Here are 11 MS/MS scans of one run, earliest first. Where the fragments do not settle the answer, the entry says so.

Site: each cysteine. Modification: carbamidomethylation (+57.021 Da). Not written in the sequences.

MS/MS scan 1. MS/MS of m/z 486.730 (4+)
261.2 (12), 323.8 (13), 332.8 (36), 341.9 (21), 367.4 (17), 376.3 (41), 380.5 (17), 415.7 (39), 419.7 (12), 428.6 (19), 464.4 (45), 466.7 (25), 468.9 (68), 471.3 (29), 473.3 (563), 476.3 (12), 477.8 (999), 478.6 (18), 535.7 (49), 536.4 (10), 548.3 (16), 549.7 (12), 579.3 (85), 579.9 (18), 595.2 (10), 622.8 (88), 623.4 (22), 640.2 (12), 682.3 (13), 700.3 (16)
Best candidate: ETHGSTSSSSKPPLDGN(deam)NK
Conf.: 65%
Alternative assignments: ETHGSTSSSSKPPLDGNN(deam)K [20%]
Protein's organism: Arabidopsis thaliana
Measured neutral mass: 1942.891 Da
Peak identities for the leading candidate: y3 376.3, y12^3 415.7, y10^2 535.7, y11^2 579.3, y12^2 622.8

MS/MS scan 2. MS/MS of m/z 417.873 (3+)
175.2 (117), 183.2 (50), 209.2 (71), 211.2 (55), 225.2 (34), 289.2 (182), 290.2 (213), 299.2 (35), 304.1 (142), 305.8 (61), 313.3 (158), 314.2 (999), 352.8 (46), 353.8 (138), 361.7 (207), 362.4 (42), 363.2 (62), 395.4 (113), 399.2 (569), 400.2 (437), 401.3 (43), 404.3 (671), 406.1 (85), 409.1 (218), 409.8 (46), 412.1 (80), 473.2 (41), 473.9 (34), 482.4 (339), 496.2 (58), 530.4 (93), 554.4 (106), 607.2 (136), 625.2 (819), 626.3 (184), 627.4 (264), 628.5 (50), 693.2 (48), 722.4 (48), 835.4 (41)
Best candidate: GSDHVEPLQNR
Conf.: 99%
Alternative assignments: none
Measured neutral mass: 1250.597 Da
Peak identities: y1 175.2, y3^2 209.2, y2 289.2, b6-H2O^2 304.1, b6^2 313.3, y5^2 314.2, b7-H2O^2 352.8, b7^2 361.7, y3-H2O or y10^3 399.2, b8-H2O^2 409.1, b9-H2O^2 473.2, b9^2 482.4, b5 496.2, y4 or b10-H2O^2 530.4, y9^2 554.4, b6-H2O 607.2, b6 625.2, b6 M+1 626.3, y5 627.4, y5 M+1 628.5, b7 722.4, b8 835.4

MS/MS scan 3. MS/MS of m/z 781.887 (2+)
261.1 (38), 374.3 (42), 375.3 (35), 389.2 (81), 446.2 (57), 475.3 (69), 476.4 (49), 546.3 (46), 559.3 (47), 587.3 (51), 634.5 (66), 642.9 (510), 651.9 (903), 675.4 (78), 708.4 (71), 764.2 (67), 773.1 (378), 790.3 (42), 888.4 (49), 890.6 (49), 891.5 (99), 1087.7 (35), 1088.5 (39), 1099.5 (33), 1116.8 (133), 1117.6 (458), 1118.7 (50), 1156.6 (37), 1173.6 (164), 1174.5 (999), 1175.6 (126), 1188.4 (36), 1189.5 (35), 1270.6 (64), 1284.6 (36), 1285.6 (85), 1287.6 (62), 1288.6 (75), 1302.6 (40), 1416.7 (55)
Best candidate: FLQGPETDQ(deam)ATVQK
Conf.: 98%
Alternative assignments: none
Measured neutral mass: 1561.759 Da
Peak identities: b2 261.1, y3 374.3, b3 389.2, b4 446.2, y4 475.3, y5 546.3, y10^2 559.3, y12-H2O^2 642.9, y12^2 651.9, y6 675.4, y13^2 708.4, prec-H2O^2 773.1, y7 790.3, b8 888.4, y8 891.5, b10 1088.5, y10-H2O 1099.5, y10 1117.6, y10 M+1 1118.7, y11-H2O 1156.6, y11 1174.5, y11 M+1 1175.6, b11 1189.5, b12-H2O 1270.6, y12-H2O 1284.6, y12-NH3 1285.6, b12 1288.6, y12 1302.6, b13 1416.7

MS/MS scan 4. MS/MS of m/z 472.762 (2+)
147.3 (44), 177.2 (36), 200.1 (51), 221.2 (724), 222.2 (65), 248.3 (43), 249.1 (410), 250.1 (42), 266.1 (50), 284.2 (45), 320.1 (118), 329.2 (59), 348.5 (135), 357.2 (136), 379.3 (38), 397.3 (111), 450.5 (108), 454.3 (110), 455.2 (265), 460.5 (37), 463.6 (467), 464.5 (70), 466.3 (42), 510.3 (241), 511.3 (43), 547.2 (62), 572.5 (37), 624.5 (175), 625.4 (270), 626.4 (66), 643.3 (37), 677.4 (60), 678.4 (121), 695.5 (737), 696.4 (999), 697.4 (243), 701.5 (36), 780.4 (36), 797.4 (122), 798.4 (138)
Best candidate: TFAN(deam)ILHK
Conf.: 85%
Alternative assignments: TFANILHK selected as M+1 [10%]
Measured neutral mass: 943.509 Da
Peak identities for the leading candidate: a2 221.2, b2 249.1, y2-H2O 266.1, y2 284.2, b3 320.1, y3-H2O 379.3, y3 397.3, prec-H2O^2 463.6, y4 510.3, y4 M+1 511.3, y5 625.4, y5 M+1 626.4, b6-H2O 643.3, y6-H2O 678.4, y6 696.4, y6 M+1 697.4, b7-H2O 780.4, b7 798.4

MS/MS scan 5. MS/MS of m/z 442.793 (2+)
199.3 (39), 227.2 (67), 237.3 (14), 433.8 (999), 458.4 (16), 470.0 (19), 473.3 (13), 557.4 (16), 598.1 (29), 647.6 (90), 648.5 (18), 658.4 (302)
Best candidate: LLTVTPIK
Conf.: 80%
Alternative assignments: none
Measured neutral mass: 883.571 Da
Peak identities: a2 199.3, b2 227.2, prec-H2O^2 433.8, y6 658.4

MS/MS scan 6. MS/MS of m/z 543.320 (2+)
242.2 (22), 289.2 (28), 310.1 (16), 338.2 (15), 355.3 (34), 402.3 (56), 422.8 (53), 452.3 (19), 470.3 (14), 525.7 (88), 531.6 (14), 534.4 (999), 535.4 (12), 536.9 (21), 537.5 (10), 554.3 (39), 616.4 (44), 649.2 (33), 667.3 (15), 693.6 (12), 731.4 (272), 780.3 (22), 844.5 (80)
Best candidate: QLIN(deam)TLLNR
Conf.: 99%
Alternative assignments: none
Measured neutral mass: 1084.625 Da
Peak identities: b2 242.2, y2 289.2, b3-NH3 338.2, b3 355.3, y3 402.3, y7^2 422.8, b4-H2O 452.3, b4 470.3, prec-H2O^2 534.4, b5-NH3 554.3, y5 616.4, y6 731.4, y7 844.5

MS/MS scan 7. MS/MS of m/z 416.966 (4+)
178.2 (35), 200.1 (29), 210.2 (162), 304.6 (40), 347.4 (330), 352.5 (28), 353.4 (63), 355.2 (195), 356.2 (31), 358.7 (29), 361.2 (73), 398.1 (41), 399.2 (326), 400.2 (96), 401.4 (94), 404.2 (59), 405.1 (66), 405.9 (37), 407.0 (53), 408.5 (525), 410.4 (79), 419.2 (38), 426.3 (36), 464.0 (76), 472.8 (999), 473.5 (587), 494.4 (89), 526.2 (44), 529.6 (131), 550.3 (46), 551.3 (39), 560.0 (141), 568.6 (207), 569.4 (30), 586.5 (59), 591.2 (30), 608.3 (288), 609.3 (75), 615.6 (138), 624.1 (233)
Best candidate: KFW(diox)NIFHLQPM(ox)R
Conf.: 40%
Alternative assignments: KFW(diox)NLFHLQPM(ox)R [40%]; KFW(diox)NIFHLQP(ox)MR [5%]
Measured neutral mass: 1663.835 Da
Peak identities for the leading candidate: y3^2 210.2, y6^2 399.2, y3 419.2, y7^2 472.8, b3 or b7-H2O^2 494.4, y8^2 529.6, b8^2 560.0, y9^2 586.5, b4-NH3 591.2, b4 608.3, b4 M+1 609.3, b9^2 624.1

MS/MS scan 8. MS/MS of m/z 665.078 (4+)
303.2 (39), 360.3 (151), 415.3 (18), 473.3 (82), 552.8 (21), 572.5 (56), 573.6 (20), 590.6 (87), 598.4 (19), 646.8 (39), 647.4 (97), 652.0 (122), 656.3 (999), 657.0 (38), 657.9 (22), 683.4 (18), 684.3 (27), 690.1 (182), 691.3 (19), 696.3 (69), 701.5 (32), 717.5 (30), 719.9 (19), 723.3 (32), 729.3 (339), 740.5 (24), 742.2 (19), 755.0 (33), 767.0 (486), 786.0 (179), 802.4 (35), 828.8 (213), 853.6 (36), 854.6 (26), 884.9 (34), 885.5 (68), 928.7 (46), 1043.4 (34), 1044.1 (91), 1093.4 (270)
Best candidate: HEDLLRM(ox)EPEELM(ox)LSTEVIGQR
Conf.: 35%
Alternative assignments: none
Measured neutral mass: 2656.283 Da
Peak identities: y2 303.2, y3 360.3, y4 473.3, y5 572.5, y5 M+1 573.6, b14^3 590.6, b17-H2O^3 or b11-NH3^2 690.1, y6 701.5, b18^3 729.3, b12^2 755.0, b19^3 767.0, b20^3 786.0, y7 802.4, b13^2 or b21^3 828.8, b14^2 884.9, b15^2 928.7, b17^2 1043.4, b18^2 1093.4

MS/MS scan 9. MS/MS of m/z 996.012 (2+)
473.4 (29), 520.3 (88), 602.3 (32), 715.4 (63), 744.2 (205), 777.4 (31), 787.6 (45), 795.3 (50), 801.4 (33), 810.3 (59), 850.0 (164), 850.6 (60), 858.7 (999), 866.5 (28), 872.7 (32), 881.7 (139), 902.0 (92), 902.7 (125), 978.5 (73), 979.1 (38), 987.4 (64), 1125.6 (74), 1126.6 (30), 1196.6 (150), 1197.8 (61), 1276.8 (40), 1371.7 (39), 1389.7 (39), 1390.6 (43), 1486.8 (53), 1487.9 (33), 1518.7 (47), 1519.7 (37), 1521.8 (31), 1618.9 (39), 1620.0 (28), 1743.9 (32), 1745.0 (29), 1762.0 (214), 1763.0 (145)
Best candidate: GMSPPPLDAPLSIIEKDPN
Conf.: 99%
Alternative assignments: none
Protein's organism: Arabidopsis thaliana
Measured neutral mass: 1990.009 Da
Peak identities: y4 473.4, y5 602.3, y6 715.4, b8-H2O 777.4, b8 795.3, y16^2 858.7, b9 866.5, b17^2 881.7, y17^2 902.0, y10 1125.6, y10 M+1 1126.6, y11 1196.6, y11 M+1 1197.8, b13 1276.8, b14-H2O 1371.7, b14 1389.7, b15 1518.7, b15 M+1 1519.7, y14 1521.8, b17-H2O 1743.9, b17 1762.0, b17 M+1 1763.0

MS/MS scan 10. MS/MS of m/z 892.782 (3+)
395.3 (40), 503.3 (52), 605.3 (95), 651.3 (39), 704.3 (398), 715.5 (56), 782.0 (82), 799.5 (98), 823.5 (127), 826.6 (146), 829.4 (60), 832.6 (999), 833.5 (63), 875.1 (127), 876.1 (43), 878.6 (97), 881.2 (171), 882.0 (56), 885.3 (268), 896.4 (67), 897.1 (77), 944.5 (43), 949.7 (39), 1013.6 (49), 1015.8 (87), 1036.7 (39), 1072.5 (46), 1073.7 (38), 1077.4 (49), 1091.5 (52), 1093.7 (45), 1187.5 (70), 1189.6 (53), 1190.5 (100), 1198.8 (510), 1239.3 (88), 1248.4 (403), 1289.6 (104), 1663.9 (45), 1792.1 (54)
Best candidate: TALSTLQQTFVVSDATQPHCPIVY
Conf.: 90%
Alternative assignments: none
Measured neutral mass: 2675.324 Da
Peak identities: y5 651.3, b7 715.5, b15^2 782.0, b16-H2O^2 823.5, b8-NH3 826.6, b16^2 832.6, y7 885.3, b17^2 896.4, b9 944.5, b10 1091.5, b22-H2O^2 1189.6, b11 1190.5, b22^2 1198.8, b23-H2O^2 1239.3, b23^2 1248.4, b12 1289.6, b16 1663.9

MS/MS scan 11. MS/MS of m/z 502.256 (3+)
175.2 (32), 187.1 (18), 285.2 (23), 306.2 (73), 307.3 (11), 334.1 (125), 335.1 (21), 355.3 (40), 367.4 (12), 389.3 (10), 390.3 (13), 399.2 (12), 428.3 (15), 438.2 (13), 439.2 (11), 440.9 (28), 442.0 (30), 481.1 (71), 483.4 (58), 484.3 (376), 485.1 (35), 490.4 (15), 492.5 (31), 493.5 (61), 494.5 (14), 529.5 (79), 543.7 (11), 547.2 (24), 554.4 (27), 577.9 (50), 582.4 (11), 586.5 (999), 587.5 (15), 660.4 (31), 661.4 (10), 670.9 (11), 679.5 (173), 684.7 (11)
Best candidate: FWNIFHLQPM(ox)R
Conf.: 35%
Alternative assignments: FWNIFHLQP(ox)MR [20%]; FWNLFHLQP(ox)MR [20%]
Measured neutral mass: 1503.746 Da
Peak identities for the leading candidate: y1 175.2, a2 306.2, b2 334.1, y8^2 529.5, y4 547.2, y9^2 586.5, y5 660.4, y5 M+1 661.4, y10^2 679.5

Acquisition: The sample is from Arabidopsis thaliana. Recombinant protein incubated with ATP, separated by SDS-PAGE, in-gel tryptic digestion, LC-MS/MS on an LTQ Orbitrap. Experimental condition: material: recombinant phototropin2 protein. Cleaved with trypsin. The instrument was LTQ Orbitrap, and the fragmentation method was CID. Expect fragment mass errors of up to 0.5 m/z.